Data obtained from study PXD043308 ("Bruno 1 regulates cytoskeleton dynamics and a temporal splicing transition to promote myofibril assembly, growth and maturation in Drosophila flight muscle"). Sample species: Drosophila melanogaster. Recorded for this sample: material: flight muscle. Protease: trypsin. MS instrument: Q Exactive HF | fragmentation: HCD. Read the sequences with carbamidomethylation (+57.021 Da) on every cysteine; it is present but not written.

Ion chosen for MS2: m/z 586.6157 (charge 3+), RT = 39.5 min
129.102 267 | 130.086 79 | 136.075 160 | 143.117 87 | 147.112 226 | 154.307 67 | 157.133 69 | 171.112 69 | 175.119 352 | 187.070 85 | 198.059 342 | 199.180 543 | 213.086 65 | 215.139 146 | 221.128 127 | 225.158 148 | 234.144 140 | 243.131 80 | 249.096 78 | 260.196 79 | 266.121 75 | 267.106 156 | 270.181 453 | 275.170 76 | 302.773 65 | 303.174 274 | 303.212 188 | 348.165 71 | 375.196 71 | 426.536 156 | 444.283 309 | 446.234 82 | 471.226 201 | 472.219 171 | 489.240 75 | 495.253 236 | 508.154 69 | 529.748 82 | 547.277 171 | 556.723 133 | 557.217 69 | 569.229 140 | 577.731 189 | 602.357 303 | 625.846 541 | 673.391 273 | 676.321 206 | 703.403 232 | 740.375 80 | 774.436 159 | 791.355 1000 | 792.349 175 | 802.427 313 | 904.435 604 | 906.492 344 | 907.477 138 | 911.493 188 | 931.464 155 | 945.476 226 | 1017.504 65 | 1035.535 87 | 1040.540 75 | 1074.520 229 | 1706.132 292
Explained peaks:
175.119  y(1)
303.212  y(2)
602.357  y(5)
703.403  y(6)
774.436  y(7)
911.493  y(8)
1040.540  y(9)
625.846  y(11)(2+)
740.375  y(13)(2+)
508.154  b(4)
792.349  b(14)(2+)
Plausible peptides:
1. MM(ox)NDPLEHATGIEKR, probability 55%
2. M(ox)MNDPLEHATGIEKR, probability 45%
Taxon: Drosophila melanogaster
Apparently also in the isolation window: VGLIDETANNK, 2+, precursor 587.31. Ions: y(1) 147.112, b(3) 270.181, y(3) 375.196, y(4) 446.234, y(5) 547.277, y(6) 676.321, y(8) 904.435